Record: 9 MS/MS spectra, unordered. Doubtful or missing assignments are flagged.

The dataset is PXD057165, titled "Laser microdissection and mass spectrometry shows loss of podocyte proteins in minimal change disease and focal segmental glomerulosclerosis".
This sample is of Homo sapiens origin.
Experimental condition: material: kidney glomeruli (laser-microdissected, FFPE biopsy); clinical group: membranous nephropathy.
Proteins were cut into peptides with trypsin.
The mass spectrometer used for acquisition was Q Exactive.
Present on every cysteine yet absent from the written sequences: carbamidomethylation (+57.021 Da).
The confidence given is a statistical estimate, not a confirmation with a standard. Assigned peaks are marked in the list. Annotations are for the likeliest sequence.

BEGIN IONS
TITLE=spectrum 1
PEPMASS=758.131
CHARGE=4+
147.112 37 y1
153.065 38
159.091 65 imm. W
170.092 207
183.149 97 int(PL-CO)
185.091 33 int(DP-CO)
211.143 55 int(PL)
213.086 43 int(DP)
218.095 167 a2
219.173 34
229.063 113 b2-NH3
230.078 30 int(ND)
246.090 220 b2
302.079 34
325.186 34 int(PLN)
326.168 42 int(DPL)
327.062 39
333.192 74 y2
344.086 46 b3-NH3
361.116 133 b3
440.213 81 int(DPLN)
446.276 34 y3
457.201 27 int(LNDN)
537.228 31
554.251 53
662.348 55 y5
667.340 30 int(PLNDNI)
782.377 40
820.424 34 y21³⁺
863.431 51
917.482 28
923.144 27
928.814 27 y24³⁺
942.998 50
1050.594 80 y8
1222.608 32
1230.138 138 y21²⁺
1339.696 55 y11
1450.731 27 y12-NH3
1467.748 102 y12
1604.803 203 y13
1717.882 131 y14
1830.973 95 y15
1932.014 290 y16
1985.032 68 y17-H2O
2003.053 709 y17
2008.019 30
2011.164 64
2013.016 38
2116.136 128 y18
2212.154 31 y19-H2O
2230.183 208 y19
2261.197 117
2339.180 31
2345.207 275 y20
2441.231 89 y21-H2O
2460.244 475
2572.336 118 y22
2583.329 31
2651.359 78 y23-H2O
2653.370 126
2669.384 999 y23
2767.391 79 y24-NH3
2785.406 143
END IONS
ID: NMDPLNDNIATLLHQSSDK[+14.0157]FVSELWK 85%
Modified residues: methylation on K19 | Formula: C134H209N35O43S | Theoretical neutral mass: 3028.4964 Da | Explained intensity: 76% | Bond coverage: 19 of 25 | Observed mass: 3028.495 Da

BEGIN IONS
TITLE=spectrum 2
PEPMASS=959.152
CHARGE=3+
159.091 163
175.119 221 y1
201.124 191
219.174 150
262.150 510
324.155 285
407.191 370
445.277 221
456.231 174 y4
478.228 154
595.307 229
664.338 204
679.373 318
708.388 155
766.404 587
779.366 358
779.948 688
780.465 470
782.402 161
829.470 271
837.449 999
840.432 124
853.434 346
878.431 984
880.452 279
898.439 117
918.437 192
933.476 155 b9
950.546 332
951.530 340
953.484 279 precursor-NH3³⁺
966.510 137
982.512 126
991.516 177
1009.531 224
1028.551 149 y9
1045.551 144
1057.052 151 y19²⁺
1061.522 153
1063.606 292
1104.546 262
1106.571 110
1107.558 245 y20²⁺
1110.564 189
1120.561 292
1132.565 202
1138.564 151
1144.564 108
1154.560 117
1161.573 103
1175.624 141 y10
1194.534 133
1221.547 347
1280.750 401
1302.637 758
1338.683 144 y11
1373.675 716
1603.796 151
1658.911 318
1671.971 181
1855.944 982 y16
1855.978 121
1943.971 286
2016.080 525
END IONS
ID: NTFAEVTGLSPGVTYYFK[+27.9949]VFAVSHGR 35%
Observed mass: 2874.434 Da

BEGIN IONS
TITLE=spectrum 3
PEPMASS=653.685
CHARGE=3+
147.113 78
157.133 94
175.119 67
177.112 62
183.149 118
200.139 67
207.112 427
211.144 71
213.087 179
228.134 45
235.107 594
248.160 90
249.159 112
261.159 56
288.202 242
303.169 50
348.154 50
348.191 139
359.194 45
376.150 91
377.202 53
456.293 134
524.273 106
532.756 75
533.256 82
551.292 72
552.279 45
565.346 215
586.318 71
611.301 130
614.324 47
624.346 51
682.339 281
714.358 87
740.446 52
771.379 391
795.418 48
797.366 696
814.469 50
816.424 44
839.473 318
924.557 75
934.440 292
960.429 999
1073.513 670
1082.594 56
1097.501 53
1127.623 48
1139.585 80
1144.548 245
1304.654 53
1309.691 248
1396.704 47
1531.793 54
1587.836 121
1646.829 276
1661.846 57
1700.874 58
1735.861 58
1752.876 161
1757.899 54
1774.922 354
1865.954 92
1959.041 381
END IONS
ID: unknown
Observed mass: 1958.033 Da

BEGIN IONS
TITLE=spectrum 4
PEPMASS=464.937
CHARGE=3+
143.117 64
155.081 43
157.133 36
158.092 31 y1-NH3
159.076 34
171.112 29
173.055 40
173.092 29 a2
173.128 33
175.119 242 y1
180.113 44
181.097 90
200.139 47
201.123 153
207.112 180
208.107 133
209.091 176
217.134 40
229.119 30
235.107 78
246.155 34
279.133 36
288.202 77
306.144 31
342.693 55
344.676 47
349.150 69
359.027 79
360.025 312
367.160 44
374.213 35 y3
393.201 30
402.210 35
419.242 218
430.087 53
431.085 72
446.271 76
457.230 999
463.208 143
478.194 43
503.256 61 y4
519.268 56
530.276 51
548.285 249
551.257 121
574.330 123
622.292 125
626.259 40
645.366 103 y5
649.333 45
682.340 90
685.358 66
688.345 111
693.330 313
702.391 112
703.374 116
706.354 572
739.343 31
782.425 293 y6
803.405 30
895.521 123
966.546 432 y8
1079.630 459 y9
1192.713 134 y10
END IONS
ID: EAILAIHK[+14.0157]EAQR 90%
Modified residues: methylation on K8 | Formula: C61H105N19O18 | Theoretical neutral mass: 1391.7885 Da | Explained intensity: 23% | Bond coverage: 8 of 11 | Observed mass: 1391.789 Da

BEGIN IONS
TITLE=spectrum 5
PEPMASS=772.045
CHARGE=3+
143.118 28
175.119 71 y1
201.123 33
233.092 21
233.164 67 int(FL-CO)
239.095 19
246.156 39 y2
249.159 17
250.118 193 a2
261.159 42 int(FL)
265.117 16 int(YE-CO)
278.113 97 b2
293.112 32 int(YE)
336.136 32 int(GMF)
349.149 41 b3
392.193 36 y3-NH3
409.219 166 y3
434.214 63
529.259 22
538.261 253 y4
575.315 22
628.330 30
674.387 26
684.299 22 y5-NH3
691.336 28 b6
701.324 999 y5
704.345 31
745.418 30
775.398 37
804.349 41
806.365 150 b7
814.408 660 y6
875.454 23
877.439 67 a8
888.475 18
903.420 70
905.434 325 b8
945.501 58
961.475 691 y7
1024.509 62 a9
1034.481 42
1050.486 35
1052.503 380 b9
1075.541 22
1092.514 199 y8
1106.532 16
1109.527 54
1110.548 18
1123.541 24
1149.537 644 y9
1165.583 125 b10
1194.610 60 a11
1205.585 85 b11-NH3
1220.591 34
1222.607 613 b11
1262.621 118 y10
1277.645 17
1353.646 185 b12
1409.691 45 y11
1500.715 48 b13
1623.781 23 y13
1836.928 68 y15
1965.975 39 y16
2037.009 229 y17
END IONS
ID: NYAEAK[+14.0157]DVFLGMFLYEYAR 85%
Modified residues: methylation on K6 | Formula: C109H156N24O30S | Theoretical neutral mass: 2313.1140 Da | Explained intensity: 89% | Bond coverage: 16 of 18 | Observed mass: 2313.113 Da

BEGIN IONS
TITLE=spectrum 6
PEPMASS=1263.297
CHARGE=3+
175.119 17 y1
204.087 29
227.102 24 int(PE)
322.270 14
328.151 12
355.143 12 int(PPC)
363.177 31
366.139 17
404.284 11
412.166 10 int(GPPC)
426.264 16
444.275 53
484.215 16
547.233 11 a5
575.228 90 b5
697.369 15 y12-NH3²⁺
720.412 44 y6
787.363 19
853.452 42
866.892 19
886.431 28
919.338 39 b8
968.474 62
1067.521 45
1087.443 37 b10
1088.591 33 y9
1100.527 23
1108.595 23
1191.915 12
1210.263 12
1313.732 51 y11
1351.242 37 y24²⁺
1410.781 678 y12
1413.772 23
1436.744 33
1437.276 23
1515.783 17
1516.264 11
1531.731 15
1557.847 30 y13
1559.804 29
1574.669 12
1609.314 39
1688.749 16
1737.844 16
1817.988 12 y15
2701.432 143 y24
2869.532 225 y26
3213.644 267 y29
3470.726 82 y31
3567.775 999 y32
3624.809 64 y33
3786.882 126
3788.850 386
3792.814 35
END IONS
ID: YGPPCPSCPAPEFLGGPSVFLFPPKPK[+27.9949]DTLMISR 35%; alternatively YGPPCPSCPAPEFLGGPSVFLFPPK[+27.9949]PKDTLMISR 5%
These differ only in where the modification sits.
Observed mass: 3786.869 Da

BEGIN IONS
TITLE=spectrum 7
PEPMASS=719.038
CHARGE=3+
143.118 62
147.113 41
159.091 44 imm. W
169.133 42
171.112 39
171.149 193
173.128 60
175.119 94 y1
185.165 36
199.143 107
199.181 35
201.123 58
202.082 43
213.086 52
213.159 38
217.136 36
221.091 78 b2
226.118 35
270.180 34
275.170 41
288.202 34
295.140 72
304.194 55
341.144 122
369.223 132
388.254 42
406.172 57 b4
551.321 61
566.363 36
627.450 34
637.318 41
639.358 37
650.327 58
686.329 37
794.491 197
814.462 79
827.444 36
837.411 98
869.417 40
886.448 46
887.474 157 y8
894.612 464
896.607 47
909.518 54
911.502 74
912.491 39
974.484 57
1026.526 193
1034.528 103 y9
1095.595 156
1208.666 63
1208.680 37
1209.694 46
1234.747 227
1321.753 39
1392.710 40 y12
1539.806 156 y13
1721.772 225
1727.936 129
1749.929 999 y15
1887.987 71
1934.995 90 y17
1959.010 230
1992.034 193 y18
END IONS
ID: YGGQPLFSEK[+14.0157]FPTLWSGAR 30%; alternatively YGGQPLFSE[+14.0157]KFPTLWSGAR 5%
These differ only in where the modification sits.
Observed mass: 2154.092 Da

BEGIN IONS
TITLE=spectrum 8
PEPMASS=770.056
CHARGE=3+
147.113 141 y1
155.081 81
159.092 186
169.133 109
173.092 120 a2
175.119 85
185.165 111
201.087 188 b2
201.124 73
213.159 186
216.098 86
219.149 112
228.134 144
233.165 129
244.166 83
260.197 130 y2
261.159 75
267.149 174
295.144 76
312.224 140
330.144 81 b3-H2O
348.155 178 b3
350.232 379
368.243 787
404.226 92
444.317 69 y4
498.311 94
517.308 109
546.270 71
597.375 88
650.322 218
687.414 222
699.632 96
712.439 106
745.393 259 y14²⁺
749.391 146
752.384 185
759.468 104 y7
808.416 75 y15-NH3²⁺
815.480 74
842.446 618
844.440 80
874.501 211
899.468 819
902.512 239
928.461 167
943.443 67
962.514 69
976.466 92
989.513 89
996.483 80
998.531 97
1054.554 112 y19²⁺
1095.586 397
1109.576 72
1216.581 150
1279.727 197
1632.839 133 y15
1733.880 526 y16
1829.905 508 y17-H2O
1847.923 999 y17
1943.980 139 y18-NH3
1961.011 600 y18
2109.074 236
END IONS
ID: EAFLNTE[+14.0157]DKGDSLDSVEALIK 55%; alternatively EAFLNTEDK[+14.0157]GDSLDSVEALIK 20%
These differ only in where the modification sits.
Observed mass: 2307.146 Da

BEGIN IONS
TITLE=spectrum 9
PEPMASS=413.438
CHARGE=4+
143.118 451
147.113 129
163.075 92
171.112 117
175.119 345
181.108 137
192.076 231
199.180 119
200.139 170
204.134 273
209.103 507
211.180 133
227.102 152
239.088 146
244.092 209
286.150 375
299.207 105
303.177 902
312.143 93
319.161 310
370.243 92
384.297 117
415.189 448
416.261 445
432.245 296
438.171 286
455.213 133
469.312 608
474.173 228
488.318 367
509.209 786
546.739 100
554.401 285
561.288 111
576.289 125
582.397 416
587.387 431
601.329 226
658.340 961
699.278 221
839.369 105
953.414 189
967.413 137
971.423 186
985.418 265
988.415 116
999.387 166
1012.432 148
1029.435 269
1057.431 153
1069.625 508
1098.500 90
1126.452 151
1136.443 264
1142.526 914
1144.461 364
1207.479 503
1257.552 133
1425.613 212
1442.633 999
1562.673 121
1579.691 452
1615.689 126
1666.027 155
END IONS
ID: no confident match
Observed mass: 1649.723 Da